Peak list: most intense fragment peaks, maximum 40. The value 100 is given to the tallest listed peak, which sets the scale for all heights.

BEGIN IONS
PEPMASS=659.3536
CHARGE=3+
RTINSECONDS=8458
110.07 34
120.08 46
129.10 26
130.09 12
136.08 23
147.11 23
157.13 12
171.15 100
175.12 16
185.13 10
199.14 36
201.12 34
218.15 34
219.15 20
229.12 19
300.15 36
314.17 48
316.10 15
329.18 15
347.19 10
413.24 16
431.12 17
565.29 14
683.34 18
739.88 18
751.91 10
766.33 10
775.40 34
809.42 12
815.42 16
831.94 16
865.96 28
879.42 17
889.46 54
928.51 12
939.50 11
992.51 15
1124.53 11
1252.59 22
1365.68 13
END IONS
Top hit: VVDIAIIGAGPGGMATAIEAK with a sodium ion in place of a proton (+21.982 Da); the site is not settled, 0.40
Identified fragments:
171.15,a2
889.46,y19++
314.17,b3
199.14,b2
300.15,int(DIA)
775.40,y17++
218.15,y2
201.12,y2-NH3
129.10,y1-H2O
147.11,y1
1252.59,y14
229.12,int(DI)
683.34,y15++
739.88,y16++
413.24,int(DIAI)
831.94,y18++
1365.68,y15
130.09,y1-NH3
157.13,int(IA-CO)
1124.53,y12
185.13,int(IA)

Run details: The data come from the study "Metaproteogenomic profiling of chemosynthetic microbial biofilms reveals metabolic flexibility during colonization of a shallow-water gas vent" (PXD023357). Experimental condition: organism: microbial mat metagenome (Epsilon- and Gammaproteobacteria); material: filamentous microbial biofilm; setting: shallow-water marine gas vent, about 3 m depth; extract: total protein, Laemmli buffer and urea, in-gel trypsin digest; method: label-free nanoLC-MS/MS, C18, Q Exactive HF, data-dependent acquisition. Digest: trypsin.